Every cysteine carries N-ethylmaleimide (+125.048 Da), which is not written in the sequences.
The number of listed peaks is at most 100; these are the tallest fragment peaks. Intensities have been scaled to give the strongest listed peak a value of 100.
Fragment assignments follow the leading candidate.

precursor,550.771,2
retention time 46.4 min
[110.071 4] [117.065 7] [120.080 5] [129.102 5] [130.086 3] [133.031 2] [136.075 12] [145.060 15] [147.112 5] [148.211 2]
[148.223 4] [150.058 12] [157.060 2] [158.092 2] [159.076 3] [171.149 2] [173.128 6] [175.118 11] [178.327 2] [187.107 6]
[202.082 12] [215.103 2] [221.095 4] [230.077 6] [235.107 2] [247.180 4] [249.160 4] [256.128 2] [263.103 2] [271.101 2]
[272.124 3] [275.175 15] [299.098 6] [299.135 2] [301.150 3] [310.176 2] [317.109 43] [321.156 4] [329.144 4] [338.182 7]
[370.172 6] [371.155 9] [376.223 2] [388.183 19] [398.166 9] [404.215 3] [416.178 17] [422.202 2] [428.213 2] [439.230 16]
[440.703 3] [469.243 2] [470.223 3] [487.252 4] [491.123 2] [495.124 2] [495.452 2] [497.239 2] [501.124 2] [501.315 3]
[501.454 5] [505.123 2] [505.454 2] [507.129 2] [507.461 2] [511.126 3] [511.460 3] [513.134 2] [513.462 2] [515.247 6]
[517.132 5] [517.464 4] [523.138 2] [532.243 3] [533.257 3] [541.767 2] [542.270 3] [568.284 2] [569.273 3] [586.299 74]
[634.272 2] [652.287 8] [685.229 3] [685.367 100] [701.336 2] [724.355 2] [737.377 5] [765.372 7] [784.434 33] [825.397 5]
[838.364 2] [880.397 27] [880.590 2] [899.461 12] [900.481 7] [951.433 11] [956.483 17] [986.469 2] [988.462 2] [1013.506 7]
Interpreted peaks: 117.065: a2, 120.080: Imm-F, 136.075: Imm-Y, 145.060: b2, 158.092: y1-17, 175.118: y1, 187.107: internal DV-28, 202.082: b3, 215.103: internal DV, 230.077: internal GGD, 272.124: internal GDV, 299.098: b4-18, 317.109: b4, 321.156: y2-17, 329.144: internal GGDV, 338.182: y2, 388.183: a5, 398.166: b5-18, 416.178: b5, 422.202: y3-17, 439.230: y3, 487.252: a6, 497.239: b6-18, 515.247: b6, 541.767: prec-18^2, 542.270: prec-18^2+i, 568.284: y4-18, 569.273: y4-17, 586.299: y4, 685.367: y5, 784.434: y6, 899.461: y7, 956.483: y8, 1013.506: y9
ID: SGGDVVFTYR (99%)
PTMs: none | Molecular formula: C49H73N13O16 | Theoretical neutral mass: 1099.5298 Da | Matched intensity: 64% | Bonds covered: 9 of 9 | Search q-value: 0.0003 | Observed mass: 1099.527 Da | Residues the ladder does not order: none

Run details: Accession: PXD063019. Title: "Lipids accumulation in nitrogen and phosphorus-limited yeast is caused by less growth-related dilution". Organisms in this study: Yarrowia lipolytica and Rhodotorula toruloides. For digestion, trypsin was used. Fragmentation type: HCD.